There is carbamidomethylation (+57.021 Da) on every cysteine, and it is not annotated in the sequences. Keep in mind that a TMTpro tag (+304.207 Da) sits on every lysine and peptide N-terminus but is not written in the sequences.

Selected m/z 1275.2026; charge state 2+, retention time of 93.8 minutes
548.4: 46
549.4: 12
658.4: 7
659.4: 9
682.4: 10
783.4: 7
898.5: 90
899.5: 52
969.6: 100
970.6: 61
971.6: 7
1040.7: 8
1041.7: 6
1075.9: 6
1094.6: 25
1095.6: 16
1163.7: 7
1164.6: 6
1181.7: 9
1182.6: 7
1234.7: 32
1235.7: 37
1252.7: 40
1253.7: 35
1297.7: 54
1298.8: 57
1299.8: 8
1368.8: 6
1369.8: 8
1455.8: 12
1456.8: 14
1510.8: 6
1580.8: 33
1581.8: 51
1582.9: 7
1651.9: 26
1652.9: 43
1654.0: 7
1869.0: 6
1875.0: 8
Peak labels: 548.4 y2 | 969.6 y6 | 1040.7 y7 | 1297.7 y9 | 1368.8 y10 | 1455.8 y11 | 1651.9 y13 | 682.4 b3 | 783.4 b4 | 898.5 b5 | 1094.6 b7 | 1181.7 b8 | 1252.7 b9 | 1580.8 b12 | 658.4 y3-H2O | 659.4 y3-NH3 | 1163.7 b8-H2O | 1234.7 b9-H2O | 549.4 y2 13C | 899.5 b5 13C | 970.6 y6 13C | 1041.7 y7 13C | 1095.6 b7 13C | 1253.7 b9 13C
Candidates, best first: {"TYITDPVSAPCAPPVQPK": "99%"}
Modifications: only the fixed ones
Mass error: +2.0 ppm
Explained intensity: 72%
Bond coverage: 9 of 17
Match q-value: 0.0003
Measured neutral mass: 2548.391 Da

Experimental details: The sample under study is from Rattus norvegicus. Sample conditions: strain: Sprague Dawley; material: supraoptic nucleus (neuronal cell bodies); group: treatments mixed within TMT plex: control and 48 h water deprivation; fraction: 13. The proteins had been digested by trypsin. Recorded with CID fragmentation (instrument: Orbitrap Fusion Lumos). Fragments were measured at unit resolution, so match them within 0.5 m/z.